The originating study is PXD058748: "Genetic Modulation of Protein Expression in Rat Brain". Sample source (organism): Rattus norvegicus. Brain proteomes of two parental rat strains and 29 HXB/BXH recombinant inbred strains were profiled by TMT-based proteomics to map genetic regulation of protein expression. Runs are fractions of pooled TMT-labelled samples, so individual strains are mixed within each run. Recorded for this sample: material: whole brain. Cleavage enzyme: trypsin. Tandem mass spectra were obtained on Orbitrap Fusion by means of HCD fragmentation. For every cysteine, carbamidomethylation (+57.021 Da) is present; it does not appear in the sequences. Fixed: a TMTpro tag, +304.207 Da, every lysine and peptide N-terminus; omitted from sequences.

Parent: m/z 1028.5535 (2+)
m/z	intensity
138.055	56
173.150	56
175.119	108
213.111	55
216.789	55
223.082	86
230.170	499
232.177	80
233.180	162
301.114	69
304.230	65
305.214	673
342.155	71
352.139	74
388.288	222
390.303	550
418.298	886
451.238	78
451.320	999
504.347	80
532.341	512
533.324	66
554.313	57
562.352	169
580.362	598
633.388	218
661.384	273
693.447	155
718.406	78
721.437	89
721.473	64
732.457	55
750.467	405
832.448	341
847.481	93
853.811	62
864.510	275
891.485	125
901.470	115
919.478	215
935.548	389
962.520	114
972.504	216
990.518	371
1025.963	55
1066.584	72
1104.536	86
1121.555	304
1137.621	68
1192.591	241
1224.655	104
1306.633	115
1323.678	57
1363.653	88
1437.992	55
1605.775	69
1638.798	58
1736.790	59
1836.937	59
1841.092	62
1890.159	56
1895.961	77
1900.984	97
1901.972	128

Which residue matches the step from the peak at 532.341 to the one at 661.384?
The match is glutamate (E): gap 129.043, residue mass 129.043.

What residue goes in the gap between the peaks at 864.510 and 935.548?
The match is alanine (A): gap 71.038, residue mass 71.037.

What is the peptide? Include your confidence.
LNEGNSAMANGIEK - high, 99%

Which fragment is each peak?
| m/z | ion |
|---|---|
| 451.320 | y1 |
| 580.362 | y2 |
| 693.447 | y3 |
| 750.467 | y4 |
| 864.510 | y5 |
| 935.548 | y6 |
| 1066.584 | y7 |
| 1137.621 | y8 |
| 1224.655 | y9 |
| 1638.798 | y13 |
| 418.298 | b1 |
| 532.341 | b2 |
| 661.384 | b3 |
| 718.406 | b4 |
| 832.448 | b5 |
| 919.478 | b6 |
| 990.518 | b7 |
| 1121.555 | b8 |
| 1192.591 | b9 |
| 1306.633 | b10 |
| 1363.653 | b11 |
| 1605.775 | b13 |
| 562.352 | y2-H2O |
| 732.457 | y4-H2O |
| 847.481 | y5-NH3 |
| 901.470 | b6-H2O |
| 972.504 | b7-H2O |
| 1104.536 | b8-NH3 |
| 390.303 | a1 |
| 504.347 | a2 |
| 633.388 | a3 |
| 891.485 | a6 |
| 962.520 | a7 |
| 301.114 | int. NEG |
| 305.214 | whole tag |

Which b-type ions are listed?
b1, b2, b3, b4, b5, b6, b7, b8, b9, b10, b11 and b13.